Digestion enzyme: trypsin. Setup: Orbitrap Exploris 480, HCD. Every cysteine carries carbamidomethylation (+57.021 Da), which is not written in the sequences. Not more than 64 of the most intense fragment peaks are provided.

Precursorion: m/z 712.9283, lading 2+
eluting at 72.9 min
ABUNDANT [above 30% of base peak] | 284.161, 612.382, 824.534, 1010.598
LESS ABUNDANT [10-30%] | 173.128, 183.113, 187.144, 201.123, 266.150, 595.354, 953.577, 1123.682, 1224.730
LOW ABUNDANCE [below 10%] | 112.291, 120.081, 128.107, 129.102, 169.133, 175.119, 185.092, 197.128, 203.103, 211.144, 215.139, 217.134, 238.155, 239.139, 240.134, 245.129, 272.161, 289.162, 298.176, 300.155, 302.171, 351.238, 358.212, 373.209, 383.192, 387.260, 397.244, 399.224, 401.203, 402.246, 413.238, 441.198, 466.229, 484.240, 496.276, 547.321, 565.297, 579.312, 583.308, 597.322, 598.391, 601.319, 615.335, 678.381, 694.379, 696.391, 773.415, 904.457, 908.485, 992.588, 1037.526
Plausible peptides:
- VTTLGELVPLLNR (confidence 99%)
Share of listed intensity explained: 81%
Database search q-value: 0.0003
Annotation:
612.382 y5
1010.598 y9
284.161 b3-18
824.534 y7
1123.682 y10
953.577 y8
187.144 int TL-28
1224.730 y11
183.113 b2-18
595.354 y5-17
173.128 a2
201.123 b2
300.155 int LGE
215.139 int TL
175.119 y1
397.244 b4-18
302.171 b3
169.133 int VP-28
185.092 int TT-18
289.162 y2
402.246 y3
197.128 int VP
272.161 int TLG
401.203 int TLGE
583.308 b6-18
696.391 b7-18
399.224 int GELV
601.319 b6
373.209 int TTLG
413.238 int LGEL
211.144 int PL
992.588 y9-18
203.103 int TT